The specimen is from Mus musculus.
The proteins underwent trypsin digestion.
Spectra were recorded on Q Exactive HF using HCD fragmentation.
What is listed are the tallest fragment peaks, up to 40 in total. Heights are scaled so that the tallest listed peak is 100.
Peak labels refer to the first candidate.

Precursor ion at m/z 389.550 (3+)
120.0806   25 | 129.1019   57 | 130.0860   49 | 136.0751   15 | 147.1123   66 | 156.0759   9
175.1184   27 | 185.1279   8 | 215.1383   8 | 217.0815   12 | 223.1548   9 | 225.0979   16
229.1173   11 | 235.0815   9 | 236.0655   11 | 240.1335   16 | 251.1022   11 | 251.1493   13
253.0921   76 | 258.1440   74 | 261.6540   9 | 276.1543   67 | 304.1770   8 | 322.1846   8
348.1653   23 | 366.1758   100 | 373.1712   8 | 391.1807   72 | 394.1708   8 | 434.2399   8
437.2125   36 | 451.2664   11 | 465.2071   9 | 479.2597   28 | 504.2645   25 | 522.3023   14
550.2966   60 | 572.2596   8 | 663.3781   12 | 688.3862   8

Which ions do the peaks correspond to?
{"y1 +K": 147.1123, "y2 +E": 276.1543, "y3 +N(+0.98)": 391.1807, "y4 +L": 504.2645, "y6 +AL": 688.3862, "b2 +ID": 229.1173, "b3 +H": 366.1758, "b4 +L": 479.2597, "b4^2+": 240.1335, "b5 +A": 550.2966, "b6 +L": 663.3781, "y1-H2O": 129.1019, "y1-NH3": 130.0860, "y2-H2O": 258.1440, "y3-H2O": 373.1712, "b3-H2O": 348.1653, "a4": 451.2664, "a5": 522.3023, "int LA": 185.1279, "int HL-CO": 223.1548, "int DH-CO": 225.0979, "int HL": 251.1493, "int DH": 253.0921, "int HLA": 322.1846, "int DHLA": 437.2125}

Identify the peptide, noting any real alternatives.
  IDHLALLN(+0.98)EK, probability 99%

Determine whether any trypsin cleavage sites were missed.
No site was missed.

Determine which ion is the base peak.
At m/z 366.1758 the ion is b3, which denotes the first 3 residues (IDH), charge 1+.

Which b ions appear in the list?
b2, b3, b4, b5 and b6.